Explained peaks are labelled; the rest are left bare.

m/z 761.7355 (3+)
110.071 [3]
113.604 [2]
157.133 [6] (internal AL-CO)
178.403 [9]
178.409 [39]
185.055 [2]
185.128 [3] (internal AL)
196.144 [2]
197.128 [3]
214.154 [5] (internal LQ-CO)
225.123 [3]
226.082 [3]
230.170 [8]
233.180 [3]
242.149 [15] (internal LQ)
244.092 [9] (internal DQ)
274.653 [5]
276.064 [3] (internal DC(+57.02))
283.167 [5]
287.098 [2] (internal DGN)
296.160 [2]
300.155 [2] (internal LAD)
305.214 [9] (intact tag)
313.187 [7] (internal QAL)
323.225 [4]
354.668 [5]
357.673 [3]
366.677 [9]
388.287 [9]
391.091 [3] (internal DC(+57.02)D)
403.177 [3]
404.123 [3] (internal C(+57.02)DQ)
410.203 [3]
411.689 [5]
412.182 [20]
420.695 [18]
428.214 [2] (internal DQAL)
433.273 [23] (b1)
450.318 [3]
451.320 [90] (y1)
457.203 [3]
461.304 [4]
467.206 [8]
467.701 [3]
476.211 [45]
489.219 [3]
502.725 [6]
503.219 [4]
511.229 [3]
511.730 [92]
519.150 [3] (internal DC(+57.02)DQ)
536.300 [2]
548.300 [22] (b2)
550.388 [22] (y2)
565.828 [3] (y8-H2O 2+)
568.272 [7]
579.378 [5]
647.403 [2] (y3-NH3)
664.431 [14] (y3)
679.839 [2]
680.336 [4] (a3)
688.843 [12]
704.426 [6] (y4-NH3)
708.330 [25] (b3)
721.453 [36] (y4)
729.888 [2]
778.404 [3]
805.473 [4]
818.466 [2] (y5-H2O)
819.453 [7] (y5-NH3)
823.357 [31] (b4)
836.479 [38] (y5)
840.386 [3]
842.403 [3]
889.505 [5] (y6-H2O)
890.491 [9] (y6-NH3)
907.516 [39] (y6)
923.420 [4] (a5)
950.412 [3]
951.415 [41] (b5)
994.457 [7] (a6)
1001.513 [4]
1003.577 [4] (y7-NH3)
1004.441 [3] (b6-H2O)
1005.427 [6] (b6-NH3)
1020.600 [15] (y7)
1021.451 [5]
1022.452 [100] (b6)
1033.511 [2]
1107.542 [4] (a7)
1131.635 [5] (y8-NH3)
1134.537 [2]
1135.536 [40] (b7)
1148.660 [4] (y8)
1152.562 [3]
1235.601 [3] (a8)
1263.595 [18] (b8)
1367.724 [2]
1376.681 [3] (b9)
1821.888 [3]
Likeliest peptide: (+304.21)-QDC(+57.02)DQALQLADGNVK(+304.21)
Estimated confidence: high
Intensity explained: 63%
Cleavages seen: 14 of 14
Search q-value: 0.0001
Protein: Sperm-associated antigen 1 (SPAG1, Q07617)
Location: 678-692
Precursor neutral mass: 2282.185 Da

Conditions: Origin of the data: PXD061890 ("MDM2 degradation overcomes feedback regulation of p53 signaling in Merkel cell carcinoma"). The sample comes from Homo sapiens. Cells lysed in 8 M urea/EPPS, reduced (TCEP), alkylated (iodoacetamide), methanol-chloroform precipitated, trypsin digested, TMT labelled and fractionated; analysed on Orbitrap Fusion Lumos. Cleaved with trypsin. The fragmentation method was HCD, and the measurements were made on Orbitrap Fusion Lumos.